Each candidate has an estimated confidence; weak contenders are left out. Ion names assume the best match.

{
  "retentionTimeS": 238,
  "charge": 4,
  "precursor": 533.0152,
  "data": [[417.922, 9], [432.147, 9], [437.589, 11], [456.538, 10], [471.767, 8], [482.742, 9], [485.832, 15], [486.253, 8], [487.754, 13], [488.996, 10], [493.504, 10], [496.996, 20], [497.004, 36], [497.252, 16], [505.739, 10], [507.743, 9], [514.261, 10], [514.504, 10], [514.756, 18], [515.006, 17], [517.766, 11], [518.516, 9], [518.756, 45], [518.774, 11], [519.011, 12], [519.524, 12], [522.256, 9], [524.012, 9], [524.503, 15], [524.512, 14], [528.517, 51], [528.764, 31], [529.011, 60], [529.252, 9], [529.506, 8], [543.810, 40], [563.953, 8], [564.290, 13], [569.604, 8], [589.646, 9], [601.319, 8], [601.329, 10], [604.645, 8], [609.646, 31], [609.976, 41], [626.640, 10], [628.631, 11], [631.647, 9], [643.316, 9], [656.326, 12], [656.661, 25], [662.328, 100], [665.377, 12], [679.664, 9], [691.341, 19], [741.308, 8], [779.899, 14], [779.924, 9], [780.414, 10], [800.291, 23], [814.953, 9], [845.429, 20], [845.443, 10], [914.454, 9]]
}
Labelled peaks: [(543.810, "y9++"), (601.319, "y10++ +D"), (665.377, "y11++ +K"), (779.899, "y13++ +ND"), (845.429, "y14++ +M"), (563.953, "y14+++"), (609.646, "y15+++ +H"), (643.316, "y16+++ +T"), (482.742, "y16++++"), (662.328, "y17+++ +G"), (496.996, "y17++++"), (691.341, "y18+++ +S"), (518.756, "y18++++"), (800.291, "b8"), (528.517, "p-H2O++++"), (528.764, "p-NH3++++"), (519.011, "y18++++ iso1"), (529.011, "p-NH3++++ iso1"), (564.290, "y14+++ iso1"), (609.976, "y15+++ iso1")]
First choice: GSGTHMNDKDKNVRQRNAT [99%]
Mods: none
Molecular formula: C83H141N33O31S
Precursor mass error: +5.9 ppm
Backbone bonds with an ion: 9 of 18
Source protein: Basigin (Bsg, P18572)
Protein positions: 371-389
Observed mass: 2128.032 Da

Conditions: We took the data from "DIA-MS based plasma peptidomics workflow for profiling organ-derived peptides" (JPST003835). The material is from Mus musculus. Recorded for this sample: material: liver; extract: endogenous peptide extract. Enzyme field: none; sample not digested. Which instrument? timsTOF HT.